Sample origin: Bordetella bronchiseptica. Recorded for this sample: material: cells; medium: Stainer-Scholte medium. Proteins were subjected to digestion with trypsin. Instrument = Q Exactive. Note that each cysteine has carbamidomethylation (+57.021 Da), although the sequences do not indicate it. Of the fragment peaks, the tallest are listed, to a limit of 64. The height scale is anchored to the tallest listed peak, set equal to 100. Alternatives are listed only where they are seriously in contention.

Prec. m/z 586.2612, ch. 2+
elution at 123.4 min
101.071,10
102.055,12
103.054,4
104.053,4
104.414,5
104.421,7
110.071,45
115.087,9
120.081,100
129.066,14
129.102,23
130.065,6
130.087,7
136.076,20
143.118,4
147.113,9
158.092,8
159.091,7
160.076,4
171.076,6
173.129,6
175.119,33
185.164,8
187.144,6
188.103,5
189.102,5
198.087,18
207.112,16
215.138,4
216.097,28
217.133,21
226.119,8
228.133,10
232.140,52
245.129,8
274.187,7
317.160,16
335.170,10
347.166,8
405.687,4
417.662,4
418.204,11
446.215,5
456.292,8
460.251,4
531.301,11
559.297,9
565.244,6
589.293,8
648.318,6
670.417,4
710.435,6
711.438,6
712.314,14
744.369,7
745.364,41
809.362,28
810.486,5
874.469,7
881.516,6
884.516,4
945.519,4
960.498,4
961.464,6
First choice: AGSFPFM[Oxidation]AN[Deamidated]GR [0.99]
Modified residues: oxidation on M7 and deamidation on N9 | Elemental formula: C51H74N14O16S | Theoretical neutral mass: 1170.5128 Da | Precursor error: -4.2 ppm | Intensity explained: 52% | Bonds covered: 9 of 10 | Order not shown by the fragments: A1-G2
Peak identities:
101.071,10 a2
102.055,12 unknown
103.054,4 unknown
104.053,4 immonium M
104.414,5 unknown
104.421,7 unknown
110.071,45 unknown
115.087,9 unknown
120.081,100 immonium F
129.066,14 b2
129.102,23 unknown
130.065,6 unknown
130.087,7 unknown
136.076,20 unknown
143.118,4 unknown
147.113,9 unknown
158.092,8 y1-NH3
159.091,7 unknown
160.076,4 unknown
171.076,6 unknown
173.129,6 unknown
175.119,33 y1
185.164,8 unknown
187.144,6 unknown
188.103,5 a3
189.102,5 unknown
198.087,18 b3-H2O
207.112,16 unknown
215.138,4 unknown
216.097,28 b3
217.133,21 internal FP-CO
226.119,8 unknown
228.133,10 unknown
232.140,52 y2
245.129,8 internal FP
274.187,7 unknown
317.160,16 unknown
335.170,10 unknown
347.166,8 y3
405.687,4 unknown
417.662,4 unknown
418.204,11 y4
446.215,5 unknown
456.292,8 unknown
460.251,4 unknown
531.301,11 unknown
559.297,9 unknown
565.244,6 y5
589.293,8 unknown
648.318,6 unknown
670.417,4 unknown
710.435,6 unknown
711.438,6 unknown
712.314,14 y6
744.369,7 unknown
745.364,41 y7-CH4SO
809.362,28 y7
810.486,5 unknown
874.469,7 unknown
881.516,6 unknown
884.516,4 unknown
945.519,4 unknown
960.498,4 unknown
961.464,6 unknown